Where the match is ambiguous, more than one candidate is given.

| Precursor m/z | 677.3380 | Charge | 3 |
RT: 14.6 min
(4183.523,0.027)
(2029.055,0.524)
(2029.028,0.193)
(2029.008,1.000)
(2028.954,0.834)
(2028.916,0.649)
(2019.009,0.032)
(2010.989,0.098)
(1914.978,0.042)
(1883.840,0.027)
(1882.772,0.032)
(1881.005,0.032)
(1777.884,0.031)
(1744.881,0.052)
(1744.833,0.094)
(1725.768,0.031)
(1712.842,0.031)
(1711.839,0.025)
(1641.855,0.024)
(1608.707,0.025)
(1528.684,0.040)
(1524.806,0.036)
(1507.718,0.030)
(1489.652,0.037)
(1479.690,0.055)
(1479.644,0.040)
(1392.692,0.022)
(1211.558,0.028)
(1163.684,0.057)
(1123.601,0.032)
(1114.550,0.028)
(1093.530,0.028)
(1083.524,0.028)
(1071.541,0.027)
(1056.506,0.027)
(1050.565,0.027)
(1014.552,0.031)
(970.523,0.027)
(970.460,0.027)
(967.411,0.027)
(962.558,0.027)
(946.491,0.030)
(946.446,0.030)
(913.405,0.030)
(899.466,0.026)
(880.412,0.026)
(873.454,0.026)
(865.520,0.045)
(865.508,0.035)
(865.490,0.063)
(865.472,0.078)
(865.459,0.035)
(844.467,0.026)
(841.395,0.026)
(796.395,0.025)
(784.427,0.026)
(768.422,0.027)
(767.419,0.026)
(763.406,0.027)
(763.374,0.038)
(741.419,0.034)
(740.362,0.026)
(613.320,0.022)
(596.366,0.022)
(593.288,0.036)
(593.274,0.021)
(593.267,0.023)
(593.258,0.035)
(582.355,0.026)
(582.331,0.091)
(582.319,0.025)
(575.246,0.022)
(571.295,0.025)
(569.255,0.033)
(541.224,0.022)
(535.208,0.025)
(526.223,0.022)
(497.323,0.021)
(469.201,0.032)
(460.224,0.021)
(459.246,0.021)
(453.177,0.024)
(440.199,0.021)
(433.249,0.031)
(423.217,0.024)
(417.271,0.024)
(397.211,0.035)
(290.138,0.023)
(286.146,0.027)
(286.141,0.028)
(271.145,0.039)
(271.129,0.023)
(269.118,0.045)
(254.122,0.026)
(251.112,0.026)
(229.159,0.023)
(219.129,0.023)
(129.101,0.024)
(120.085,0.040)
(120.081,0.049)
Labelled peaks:
y2: 290.138
y13: 1524.806
y15: 1744.833
b2: 286.146
b5: 593.267
b6: 740.362
b7: 841.395
b10: 1114.550
b13: 1528.684
y5-H2O: 613.320
y7-NH3: 899.466
y8-NH3: 970.523
y9-NH3: 1071.541
y13-NH3: 1507.718
b2-NH3: 269.118
b5-H2O: 575.246
imm(F): 120.081
Peptide matches:
* ERGYSFTTTAEREIVRD (prob. 0.90)
Monoisotopic mass: 2028.9865 Da; Cleavages seen: 8 of 16; Measured neutral mass: 2028.992 Da; Order not fixed by the main ion series: E1-R2, G3-Y4, T8-A10, E11-E13, I14-V15, R16-D17

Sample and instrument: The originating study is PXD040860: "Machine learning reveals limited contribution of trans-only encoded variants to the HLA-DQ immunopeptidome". Species sampled: Homo sapiens. Experimental condition: run type: fraction series; strain: IHW09031; material: HLA-homozygous B lymphoblastoid cells; medium: RPMI with 15% fetal bovine serum and sodium pyruvate; extract: HLA-DQ-bound peptides (SPVL3 antibody affinity eluate); fraction: RP-HPLC fraction 20. The analysis was done without digesting the sample with a protease. Mass spectrometer: TripleTOF 5600.